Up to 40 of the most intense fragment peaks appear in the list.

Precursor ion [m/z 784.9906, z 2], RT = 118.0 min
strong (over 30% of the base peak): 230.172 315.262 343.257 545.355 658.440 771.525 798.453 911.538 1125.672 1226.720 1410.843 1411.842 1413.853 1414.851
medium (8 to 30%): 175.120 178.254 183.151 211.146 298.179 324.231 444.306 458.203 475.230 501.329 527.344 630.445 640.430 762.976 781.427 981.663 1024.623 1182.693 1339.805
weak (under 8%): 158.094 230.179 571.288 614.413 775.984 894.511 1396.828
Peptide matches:
#1 (tmt)-ITTILPILGGGER - 99%
Formula: C68[13C]4H126N17[15N]O20; Theoretical neutral mass: 1567.9500 Da; Intensity explained: 74%; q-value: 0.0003; Protein match: Global transcriptional regulator CodY (codY, B8FRG7); Location: 112-124; Species: Desulfitobacterium hafniense
Assignments:
158.094	y(1)-17
175.120	y(1)
183.151	int(LP-28)
211.146	int(LP)
230.172	tag ion
315.262	a(1)
324.231	int(ILP)
343.257	b(1)
444.306	b(2)
458.203	y(5)-17
475.230	y(5)
527.344	b(3)-18
545.355	b(3)
571.288	y(6)-17
630.445	a(4)
640.430	b(4)-18
658.440	b(4)
771.525	b(5)
775.984	precursor-18(2+)
781.427	y(8)-17
798.453	y(8)
894.511	y(9)-17
911.538	y(9)
981.663	b(7)
1024.623	y(10)
1125.672	y(11)
1226.720	y(12)

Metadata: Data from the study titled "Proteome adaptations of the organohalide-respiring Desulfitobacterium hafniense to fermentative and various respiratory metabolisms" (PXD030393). The biological source of the sample is Desulfitobacterium hafniense DCB-2. Sample conditions: strain: DCB-2; material: cells; extract: OFF-Gel peptide fraction; fraction: 05. The sample was digested using trypsin. Mass spectrometer Orbitrap Fusion Lumos, fragmentation HCD.